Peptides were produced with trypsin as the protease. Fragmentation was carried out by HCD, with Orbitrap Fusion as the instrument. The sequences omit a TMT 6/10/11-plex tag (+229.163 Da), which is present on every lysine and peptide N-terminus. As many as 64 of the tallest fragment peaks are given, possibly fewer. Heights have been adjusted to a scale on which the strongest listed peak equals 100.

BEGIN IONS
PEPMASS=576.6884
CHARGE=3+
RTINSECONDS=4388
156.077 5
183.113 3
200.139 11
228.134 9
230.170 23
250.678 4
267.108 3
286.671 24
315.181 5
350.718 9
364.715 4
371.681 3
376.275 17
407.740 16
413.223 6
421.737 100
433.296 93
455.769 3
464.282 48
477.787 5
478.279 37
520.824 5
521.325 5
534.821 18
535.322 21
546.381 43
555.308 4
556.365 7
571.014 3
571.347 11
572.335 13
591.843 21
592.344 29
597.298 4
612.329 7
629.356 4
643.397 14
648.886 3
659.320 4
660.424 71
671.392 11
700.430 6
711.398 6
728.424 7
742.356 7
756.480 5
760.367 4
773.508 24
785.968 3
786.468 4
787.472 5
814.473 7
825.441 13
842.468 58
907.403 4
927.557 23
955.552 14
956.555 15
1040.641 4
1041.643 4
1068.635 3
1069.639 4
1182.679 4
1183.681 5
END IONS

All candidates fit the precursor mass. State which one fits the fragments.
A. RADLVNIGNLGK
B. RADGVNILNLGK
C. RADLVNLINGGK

RADGVNILNLGK, listed as B.

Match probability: 0.99
Assignments:
| m/z | ion |
|---|---|
| 200.139 | int(NI-CO) |
| 228.134 | int(NI) |
| 230.170 | whole tag |
| 286.671 | b(3)++ |
| 315.181 | b(4)++ |
| 364.715 | b(5)++ |
| 376.275 | y(1) |
| 413.223 | b(6)-NH3++ |
| 421.737 | b(6)++ |
| 433.296 | y(2) |
| 478.279 | b(7)++ |
| 534.821 | b(8)++ |
| 535.322 | b(8)++ 13C |
| 546.381 | y(3) |
| 555.308 | b(3)-NH3 |
| 571.014 | precursor-NH3+++ |
| 572.335 | b(3) |
| 591.843 | b(9)++ |
| 592.344 | b(9)++ 13C |
| 612.329 | b(4)-NH3 |
| 629.356 | b(4) |
| 643.397 | y(4)-NH3 |
| 660.424 | y(4) |
| 700.430 | a(5) |
| 711.398 | b(5)-NH3 |
| 728.424 | b(5) |
| 756.480 | y(5)-NH3 |
| 773.508 | y(5) |
| 814.473 | a(6) |
| 825.441 | b(6)-NH3 |
| 842.468 | b(6) |
| 927.557 | a(7) |
| 955.552 | b(7) |
| 956.555 | b(7) 13C |
| 1040.641 | a(8) |
| 1041.643 | a(8) 13C |
| 1068.635 | b(8) |
| 1069.639 | b(8) 13C |
| 1182.679 | b(9) |
| 1183.681 | b(9) 13C |